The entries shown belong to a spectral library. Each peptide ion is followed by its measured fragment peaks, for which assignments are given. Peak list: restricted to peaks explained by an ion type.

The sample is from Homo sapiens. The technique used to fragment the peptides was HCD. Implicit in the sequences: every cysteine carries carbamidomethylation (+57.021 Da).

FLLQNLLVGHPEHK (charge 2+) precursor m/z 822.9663
- 110.07 <26> immonium H
- 120.08 <66> immonium F
- 129.10 <9> y1-H2O
- 147.11 <10> y1
- 199.11 <21> internal PE-CO
- 227.10 <24> internal PE
- 233.17 <59> a2
- 242.15 <25> internal LQ
- 243.11 <10> internal QN
- 261.16 <55> b2
- 266.16 <31> y2-H2O
- 284.17 <31> y2
- 341.22 <10> internal NLL
- 346.15 <10> internal HPE-H2O
- 356.19 <17> internal LQN
- 364.16 <19> internal HPE
- 374.25 <9> b3
- 395.20 <5> y3-H2O
- 421.18 <6> internal GHPE
- 469.28 <9> internal LLQN
- 492.26 <22> y4-H2O
- 510.27 <100> y4
- 599.32 <18> b5-NH3
- 629.31 <14> y5-H2O
- 647.33 <11> y5
- 686.34 <12> y6-H2O
- 692.89 <5> y12^2
- 704.35 <56> y6
- 712.40 <5> b6-NH3
- 741.40 <5> b13-NH3^2
- 785.41 <11> y7-H2O
- 803.42 <43> y7
- 916.51 <46> y8
- 1029.60 <21> y9
- 1126.60 <9> y10-NH3
- 1143.63 <30> y10
- 1254.67 <16> y11-NH3
Confidence in the match: firm